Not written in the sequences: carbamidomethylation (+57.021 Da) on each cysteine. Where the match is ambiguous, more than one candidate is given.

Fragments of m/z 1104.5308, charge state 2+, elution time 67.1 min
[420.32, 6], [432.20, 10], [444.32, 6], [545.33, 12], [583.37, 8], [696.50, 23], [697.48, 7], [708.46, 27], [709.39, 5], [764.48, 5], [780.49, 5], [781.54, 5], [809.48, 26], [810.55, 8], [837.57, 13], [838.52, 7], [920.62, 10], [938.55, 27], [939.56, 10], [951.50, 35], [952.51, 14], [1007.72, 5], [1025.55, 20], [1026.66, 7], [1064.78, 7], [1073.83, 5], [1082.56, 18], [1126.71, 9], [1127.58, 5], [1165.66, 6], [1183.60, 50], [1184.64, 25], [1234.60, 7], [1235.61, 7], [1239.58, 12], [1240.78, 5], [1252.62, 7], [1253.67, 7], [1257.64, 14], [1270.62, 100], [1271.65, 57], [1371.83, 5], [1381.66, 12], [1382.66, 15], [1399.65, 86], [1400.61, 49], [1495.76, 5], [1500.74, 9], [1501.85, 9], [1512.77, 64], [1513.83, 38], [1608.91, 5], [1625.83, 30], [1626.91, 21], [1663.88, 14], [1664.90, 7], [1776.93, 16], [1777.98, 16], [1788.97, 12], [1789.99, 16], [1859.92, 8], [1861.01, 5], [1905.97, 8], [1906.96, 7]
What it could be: {"GKYAYLLESTMNEYIEQR": 0.99}
Mods: none | Monoisotopic mass: 2207.0569 Da | Share of listed intensity explained: 95% | Cleavages seen: 14 of 17 | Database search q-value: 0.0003 | Precursor neutral mass: 2207.047 Da
Matched peaks: 1270.62 is y10 | 1399.65 is y11 | 1512.77 is y12 | 1271.65 is y10 isotope | 1183.60 is y9 | 1400.61 is y11 isotope | 1513.83 is y12 isotope | 951.50 is y7 | 1625.83 is y13 | 708.46 is y5 | 938.55 is b8 | 809.48 is b7 | 1184.64 is y9 isotope | 696.50 is b6 | 1626.91 is y13 isotope | 1025.55 is b9 | 1082.56 is y8 | 1776.93 is b15 | 1777.98 is b15 isotope | 1789.99 is y14 isotope | 1382.66 is y11-NH3 | 1257.64 is b11 | 952.51 is y7 isotope | 1663.88 is b14 | 837.57 is y6 | 545.33 is y4 | 1788.97 is y14 | 1381.66 is y11-H2O | 1239.58 is b11-H2O | 432.20 is y3 | 920.62 is b8-H2O | 939.56 is b8 isotope | 1501.85 is b13 isotope | 1126.71 is b10 | 1500.74 is b13 | 583.37 is b5 | 1905.97 is b16 | 1859.92 is y15 | 810.55 is b7 isotope | 1906.96 is b16 isotope | 838.52 is y6 isotope | 1026.66 is b9 isotope | 1664.90 is b14 isotope | 1252.62 is y10-H2O | 697.48 is b6 isotope | 420.32 is b4 | 1165.66 is y9-H2O | 1371.83 is b12 | 1495.76 is y12-NH3 | 1127.58 is b10 isotope | 1007.72 is b9-H2O | 709.39 is y5 isotope | 1608.91 is y13-NH3 | 1861.01 is y15 isotope

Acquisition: The study covers Mus musculus and Rattus norvegicus. Sample conditions: method: Orbitrap Elite, nanoLC-MS/MS, CID top-10, positive; genotype: Noelin-1/2/3 triple knockout; treatment: affinity purification with anti-GluA1-4 antibody mix. The digestion used trypsin. The fragments were produced by CID. Expect fragment mass errors of up to 0.5 m/z.